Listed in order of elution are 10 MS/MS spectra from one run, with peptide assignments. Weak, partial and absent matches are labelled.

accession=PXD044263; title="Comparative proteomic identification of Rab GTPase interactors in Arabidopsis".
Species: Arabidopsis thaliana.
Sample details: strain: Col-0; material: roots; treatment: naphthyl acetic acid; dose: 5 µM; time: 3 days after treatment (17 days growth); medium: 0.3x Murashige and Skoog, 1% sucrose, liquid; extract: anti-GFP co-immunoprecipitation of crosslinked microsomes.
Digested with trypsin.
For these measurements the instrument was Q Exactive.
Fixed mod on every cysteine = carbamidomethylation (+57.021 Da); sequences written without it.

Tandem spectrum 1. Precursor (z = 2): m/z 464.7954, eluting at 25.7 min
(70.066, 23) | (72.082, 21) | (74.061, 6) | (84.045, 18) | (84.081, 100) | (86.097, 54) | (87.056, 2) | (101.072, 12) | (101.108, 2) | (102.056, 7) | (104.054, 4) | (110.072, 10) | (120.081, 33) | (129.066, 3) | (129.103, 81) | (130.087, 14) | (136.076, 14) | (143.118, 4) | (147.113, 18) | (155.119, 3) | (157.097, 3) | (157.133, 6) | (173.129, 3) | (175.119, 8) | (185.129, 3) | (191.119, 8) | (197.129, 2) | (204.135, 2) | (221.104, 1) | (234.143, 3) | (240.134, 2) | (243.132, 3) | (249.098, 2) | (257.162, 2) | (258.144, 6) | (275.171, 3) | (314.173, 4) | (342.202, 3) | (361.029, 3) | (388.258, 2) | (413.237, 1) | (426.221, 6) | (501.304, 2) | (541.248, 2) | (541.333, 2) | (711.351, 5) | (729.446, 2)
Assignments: y1 +K (147.113) | y2 +Q (275.171) | y3 +L (388.258) | y6 +LEV (729.446) | b5 (541.333) | y1-H2O (129.103) | y1-NH3 (130.087) | y2-H2O (257.162) | y2-NH3 (258.144) | a1 (101.108) | int(ALE) (314.173) | int(LEV) (342.202) | int(ALEV) (413.237) | immonium V (72.082) | immonium E-H2O (84.045) | immonium K-NH3 (84.081) | immonium L/I (86.097) | immonium Q (101.072) | immonium E (102.056)
Interpretation: KALEVLQK [0.70]
Observed mass: 927.576 Da

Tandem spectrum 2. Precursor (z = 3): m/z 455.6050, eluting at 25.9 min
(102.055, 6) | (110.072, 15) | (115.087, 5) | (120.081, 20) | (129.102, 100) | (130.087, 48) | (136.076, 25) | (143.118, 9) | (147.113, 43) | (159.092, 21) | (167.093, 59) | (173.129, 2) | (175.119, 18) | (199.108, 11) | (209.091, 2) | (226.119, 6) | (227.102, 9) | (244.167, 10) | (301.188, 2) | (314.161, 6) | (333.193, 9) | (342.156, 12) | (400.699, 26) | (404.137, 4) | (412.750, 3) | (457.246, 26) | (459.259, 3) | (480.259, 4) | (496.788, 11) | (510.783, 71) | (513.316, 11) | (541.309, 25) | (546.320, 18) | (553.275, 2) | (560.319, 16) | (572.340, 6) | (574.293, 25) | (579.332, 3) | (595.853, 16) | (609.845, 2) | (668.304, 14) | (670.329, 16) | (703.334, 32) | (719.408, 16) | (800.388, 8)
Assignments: none made
Interpretation: not identified
Observed mass: 1363.793 Da

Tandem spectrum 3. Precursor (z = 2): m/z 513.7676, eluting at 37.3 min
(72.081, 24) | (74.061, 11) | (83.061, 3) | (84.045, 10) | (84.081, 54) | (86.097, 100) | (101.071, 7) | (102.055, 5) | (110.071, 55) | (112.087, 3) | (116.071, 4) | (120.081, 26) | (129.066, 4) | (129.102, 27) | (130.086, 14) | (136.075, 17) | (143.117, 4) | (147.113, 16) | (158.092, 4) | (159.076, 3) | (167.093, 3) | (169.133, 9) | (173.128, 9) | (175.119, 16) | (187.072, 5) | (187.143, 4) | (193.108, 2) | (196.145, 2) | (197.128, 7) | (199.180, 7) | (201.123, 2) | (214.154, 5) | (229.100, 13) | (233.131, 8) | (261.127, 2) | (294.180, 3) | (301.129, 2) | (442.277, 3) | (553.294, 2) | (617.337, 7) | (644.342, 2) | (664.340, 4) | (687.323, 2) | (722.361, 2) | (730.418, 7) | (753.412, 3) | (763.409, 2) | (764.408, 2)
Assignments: none made
Interpretation: no confident match
Observed mass: 1025.521 Da

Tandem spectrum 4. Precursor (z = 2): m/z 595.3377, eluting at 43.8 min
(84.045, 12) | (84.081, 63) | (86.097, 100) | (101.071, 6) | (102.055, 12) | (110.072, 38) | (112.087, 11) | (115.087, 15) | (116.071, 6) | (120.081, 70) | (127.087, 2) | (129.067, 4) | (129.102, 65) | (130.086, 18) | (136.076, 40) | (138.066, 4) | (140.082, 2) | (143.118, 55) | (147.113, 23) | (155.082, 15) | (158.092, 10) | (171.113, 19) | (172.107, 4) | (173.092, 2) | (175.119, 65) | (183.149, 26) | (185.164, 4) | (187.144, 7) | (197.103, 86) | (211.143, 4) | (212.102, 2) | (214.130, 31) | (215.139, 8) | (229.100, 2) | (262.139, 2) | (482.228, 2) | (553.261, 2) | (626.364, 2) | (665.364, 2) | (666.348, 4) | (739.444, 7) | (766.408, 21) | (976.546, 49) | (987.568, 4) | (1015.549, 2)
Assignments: y1 +R (175.119) | y5 (665.364) | y6 +T (766.408) | y8 +PI (976.546) | b2 +GR (214.130) | b6 (626.364) | b7 +L (739.444) | b9 +FE (1015.549) | y1-NH3 (158.092) | b2-NH3 (197.103) | a9 (987.568) | int(PI-CO) (183.149) | int(IT-CO) (187.144) | int(PI) (211.143) | int(IT) (215.139) | immonium E-H2O (84.045) | immonium L/I (86.097) | immonium E (102.055) | immonium R-NH3 (112.087) | immonium F (120.081)
Interpretation: GRPITTLFER [0.90]
Modifications: none
Explained intensity: 57%
Bonds covered: 6 of 9
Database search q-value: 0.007
Observed mass: 1188.661 Da

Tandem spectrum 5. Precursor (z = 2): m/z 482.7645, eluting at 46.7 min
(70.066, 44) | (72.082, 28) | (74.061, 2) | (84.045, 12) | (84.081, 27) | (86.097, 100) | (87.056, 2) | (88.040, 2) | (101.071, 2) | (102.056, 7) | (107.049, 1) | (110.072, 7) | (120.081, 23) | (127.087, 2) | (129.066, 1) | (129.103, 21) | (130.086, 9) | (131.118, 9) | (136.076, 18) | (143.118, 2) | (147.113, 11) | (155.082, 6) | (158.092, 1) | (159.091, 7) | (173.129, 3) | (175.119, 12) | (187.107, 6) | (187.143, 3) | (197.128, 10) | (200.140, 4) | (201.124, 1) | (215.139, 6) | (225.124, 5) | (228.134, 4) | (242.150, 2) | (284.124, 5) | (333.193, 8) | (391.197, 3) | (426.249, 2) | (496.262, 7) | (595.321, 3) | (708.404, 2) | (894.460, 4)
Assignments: none made
Interpretation: no peptide assigned
Observed mass: 963.514 Da

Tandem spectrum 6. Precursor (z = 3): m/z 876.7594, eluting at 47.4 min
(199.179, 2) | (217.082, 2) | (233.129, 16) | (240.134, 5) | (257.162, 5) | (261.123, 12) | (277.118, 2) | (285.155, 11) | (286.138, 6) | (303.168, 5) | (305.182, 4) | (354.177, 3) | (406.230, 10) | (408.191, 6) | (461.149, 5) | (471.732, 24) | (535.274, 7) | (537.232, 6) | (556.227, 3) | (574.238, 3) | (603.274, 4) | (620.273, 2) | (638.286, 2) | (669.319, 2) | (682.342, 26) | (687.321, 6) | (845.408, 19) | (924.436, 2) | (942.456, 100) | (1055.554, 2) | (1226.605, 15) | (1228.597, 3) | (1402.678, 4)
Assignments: none made
Interpretation: none found
Observed mass: 2627.256 Da

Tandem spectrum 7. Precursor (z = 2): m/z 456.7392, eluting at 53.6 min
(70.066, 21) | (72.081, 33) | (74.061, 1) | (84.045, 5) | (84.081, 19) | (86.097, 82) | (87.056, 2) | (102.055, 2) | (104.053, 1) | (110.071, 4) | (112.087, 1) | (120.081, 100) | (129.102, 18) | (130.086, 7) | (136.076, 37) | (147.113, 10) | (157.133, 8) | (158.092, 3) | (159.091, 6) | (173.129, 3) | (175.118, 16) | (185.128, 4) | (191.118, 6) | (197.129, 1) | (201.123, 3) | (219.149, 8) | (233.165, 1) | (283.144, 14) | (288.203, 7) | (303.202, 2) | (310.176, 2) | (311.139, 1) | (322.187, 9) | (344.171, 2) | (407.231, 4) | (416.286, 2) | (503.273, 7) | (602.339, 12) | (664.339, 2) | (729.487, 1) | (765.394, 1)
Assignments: y1 +R (175.118) | y4 +AAW (503.273) | y5 +V (602.339) | y6 +Y (765.394) | b2 +FY (311.139) | y1-NH3 (158.092) | y2-NH3 (344.171) | a2 (283.144) | immonium V (72.081) | immonium R-NH3 (112.087) | immonium F (120.081) | immonium Y (136.076) | immonium W (159.091)
Interpretation: FYVAAWR [0.75]
Observed mass: 911.464 Da

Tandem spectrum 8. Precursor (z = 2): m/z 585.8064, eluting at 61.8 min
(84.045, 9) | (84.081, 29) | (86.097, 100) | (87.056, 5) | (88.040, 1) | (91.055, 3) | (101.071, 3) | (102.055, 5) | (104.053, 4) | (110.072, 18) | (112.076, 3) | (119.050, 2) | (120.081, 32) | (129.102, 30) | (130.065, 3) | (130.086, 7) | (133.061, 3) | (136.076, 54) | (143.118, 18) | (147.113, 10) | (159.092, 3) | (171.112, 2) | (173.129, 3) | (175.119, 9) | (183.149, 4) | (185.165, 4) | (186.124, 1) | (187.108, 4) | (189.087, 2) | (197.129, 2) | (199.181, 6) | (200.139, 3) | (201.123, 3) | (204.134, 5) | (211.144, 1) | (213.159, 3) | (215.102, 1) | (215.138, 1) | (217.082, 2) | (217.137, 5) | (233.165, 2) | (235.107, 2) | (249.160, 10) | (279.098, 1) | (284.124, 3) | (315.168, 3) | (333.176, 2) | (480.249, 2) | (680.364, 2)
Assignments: y1 +K (147.113) | y2 +G (204.134) | y3 +E (333.176) | y4 +F (480.249) | y6 +SL (680.364) | y1-H2O (129.102) | y1-NH3 (130.086) | y2-H2O (186.124) | y2-NH3 (187.108) | y3-H2O (315.168) | a2 (249.160) | int(SL-CO) (173.129) | int(SL) (201.123) | int(DV) (215.102) | int(YD) (279.098) | immonium E-H2O (84.045) | immonium K-NH3 (84.081) | immonium L/I (86.097) | immonium D (88.040) | immonium E (102.055) | immonium F (120.081) | immonium Y (136.076)
Interpretation: LYDVSLFEGK [0.75]
Observed mass: 1169.598 Da

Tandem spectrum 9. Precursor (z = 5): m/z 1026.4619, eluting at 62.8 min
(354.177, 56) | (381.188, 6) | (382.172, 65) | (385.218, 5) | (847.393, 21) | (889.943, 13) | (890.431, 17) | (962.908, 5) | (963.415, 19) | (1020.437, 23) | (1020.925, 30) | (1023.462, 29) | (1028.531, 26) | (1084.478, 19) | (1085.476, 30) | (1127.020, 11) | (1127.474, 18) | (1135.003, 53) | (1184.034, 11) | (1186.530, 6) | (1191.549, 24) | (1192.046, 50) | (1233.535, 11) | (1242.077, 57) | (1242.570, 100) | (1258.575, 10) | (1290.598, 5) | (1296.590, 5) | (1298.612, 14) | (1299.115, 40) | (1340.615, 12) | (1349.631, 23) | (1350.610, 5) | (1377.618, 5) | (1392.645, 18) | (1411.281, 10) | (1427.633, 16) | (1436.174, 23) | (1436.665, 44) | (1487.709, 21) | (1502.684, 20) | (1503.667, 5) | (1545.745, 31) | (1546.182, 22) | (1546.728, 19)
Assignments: none made
Interpretation: no confident match
Observed mass: 5127.273 Da

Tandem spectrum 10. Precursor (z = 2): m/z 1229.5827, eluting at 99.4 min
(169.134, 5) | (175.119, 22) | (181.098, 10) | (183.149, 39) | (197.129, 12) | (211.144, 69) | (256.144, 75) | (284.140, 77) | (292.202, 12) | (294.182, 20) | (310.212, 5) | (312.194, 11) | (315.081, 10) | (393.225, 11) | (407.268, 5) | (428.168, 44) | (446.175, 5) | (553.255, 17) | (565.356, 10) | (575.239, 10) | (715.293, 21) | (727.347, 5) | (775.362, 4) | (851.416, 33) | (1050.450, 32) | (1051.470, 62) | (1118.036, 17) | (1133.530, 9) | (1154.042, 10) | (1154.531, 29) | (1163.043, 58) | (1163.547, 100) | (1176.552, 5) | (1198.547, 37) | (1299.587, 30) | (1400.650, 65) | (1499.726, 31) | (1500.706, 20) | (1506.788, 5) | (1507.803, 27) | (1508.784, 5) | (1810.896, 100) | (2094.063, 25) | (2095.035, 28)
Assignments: none made
Interpretation: unidentified
Observed mass: 2457.151 Da